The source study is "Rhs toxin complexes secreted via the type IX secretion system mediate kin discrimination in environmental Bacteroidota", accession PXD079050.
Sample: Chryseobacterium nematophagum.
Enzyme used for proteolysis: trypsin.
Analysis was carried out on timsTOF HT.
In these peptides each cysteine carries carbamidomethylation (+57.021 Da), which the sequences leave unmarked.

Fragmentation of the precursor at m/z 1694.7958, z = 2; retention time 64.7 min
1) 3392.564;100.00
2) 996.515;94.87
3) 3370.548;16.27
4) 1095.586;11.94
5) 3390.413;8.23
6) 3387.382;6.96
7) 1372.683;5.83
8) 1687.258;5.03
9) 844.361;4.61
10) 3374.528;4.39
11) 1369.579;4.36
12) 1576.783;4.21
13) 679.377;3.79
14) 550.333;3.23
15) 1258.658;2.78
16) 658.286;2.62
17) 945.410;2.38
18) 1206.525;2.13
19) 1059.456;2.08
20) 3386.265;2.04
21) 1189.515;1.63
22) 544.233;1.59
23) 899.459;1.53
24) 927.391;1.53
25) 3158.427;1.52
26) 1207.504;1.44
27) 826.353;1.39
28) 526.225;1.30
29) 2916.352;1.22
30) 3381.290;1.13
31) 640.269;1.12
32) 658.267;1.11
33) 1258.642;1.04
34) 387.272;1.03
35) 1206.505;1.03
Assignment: ETQNANWTNFYSNIQGFNYVPGYEYVLR via the M+1 peak
ID confidence: 0.70
Lower-ranked matches: ETQNANWTNFYSNIQ(+0.98)GFNYVPGYEYVLR - 0.10; ETQNANWTNFYSN(+0.98)IQGFNYVPGYEYVLR - 0.10
Taxon: Chryseobacterium nematophagum; Precursor neutral mass: 3387.577 Da (M+1 peak)
Labelled peaks (best match): y3 387.272, b5-H2O 526.225, b5 544.233, y4 550.333, b6-H2O 640.269, b6 658.286, y5 679.377, b7-H2O 826.353, b7 844.361, y7 899.459, b8-H2O 927.391, b8 945.410, y8 996.515, b9 1059.456, y9 1095.586, b10-NH3 1189.515, b10 1206.525, y10 1258.642, b11 1369.579, y11 1372.683, y13 1576.783